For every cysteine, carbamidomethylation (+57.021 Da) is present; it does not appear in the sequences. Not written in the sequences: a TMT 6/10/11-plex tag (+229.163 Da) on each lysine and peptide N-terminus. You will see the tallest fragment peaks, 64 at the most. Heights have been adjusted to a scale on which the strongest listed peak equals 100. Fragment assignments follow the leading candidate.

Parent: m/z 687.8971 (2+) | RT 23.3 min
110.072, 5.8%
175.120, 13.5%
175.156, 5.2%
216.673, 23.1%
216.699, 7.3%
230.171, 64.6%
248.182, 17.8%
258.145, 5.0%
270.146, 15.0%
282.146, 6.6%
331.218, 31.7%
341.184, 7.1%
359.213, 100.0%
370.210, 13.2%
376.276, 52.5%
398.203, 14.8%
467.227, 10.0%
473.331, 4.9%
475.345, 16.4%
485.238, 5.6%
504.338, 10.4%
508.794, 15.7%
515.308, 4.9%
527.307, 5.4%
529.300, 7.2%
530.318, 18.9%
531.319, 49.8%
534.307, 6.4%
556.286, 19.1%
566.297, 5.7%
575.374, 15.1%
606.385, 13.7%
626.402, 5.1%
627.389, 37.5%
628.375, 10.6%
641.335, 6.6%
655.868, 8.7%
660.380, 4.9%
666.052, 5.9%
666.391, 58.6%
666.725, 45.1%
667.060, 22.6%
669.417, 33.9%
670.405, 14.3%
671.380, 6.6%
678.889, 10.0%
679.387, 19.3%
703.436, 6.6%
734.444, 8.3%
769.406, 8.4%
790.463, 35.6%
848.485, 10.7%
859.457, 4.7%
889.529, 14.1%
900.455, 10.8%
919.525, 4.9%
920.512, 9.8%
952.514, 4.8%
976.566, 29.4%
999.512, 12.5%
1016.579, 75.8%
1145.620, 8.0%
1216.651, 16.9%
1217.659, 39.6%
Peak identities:
tag ion 230.17
a1+ 331.22
b1+ 359.21
y1+ 376.28
y2+ 475.35
y7++ 508.79
b3+ 527.31
y3+ 606.39
p-H2O++ 678.89
p-NH3++ 679.39
y4+ 734.44
b5+ 769.41
y5+ 848.49
b6+ 900.46
y6+ 919.53
b7+ 999.51
y7+ 1016.58
Top candidate: EPANQMVK - confident
PTMs: only the fixed ones | Formula: C54[13C]8H105N13[15N]2O17S | Precursor error: +3.9 ppm | Share of listed intensity explained: 39% | Bond coverage: 7 of 7 | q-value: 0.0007 | Precursor neutral mass: 1373.780 Da | Order not shown by the fragments: none

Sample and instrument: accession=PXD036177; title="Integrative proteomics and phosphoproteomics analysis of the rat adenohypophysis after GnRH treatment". The sample was prepared from Rattus norvegicus. Conditions of this sample: material: adenohypophysis; multiplexed conditions: negative control and GnRH (gonadorelin) treated. Enzyme: trypsin. For these measurements the instrument was Q Exactive HF and fragmentation was done by HCD.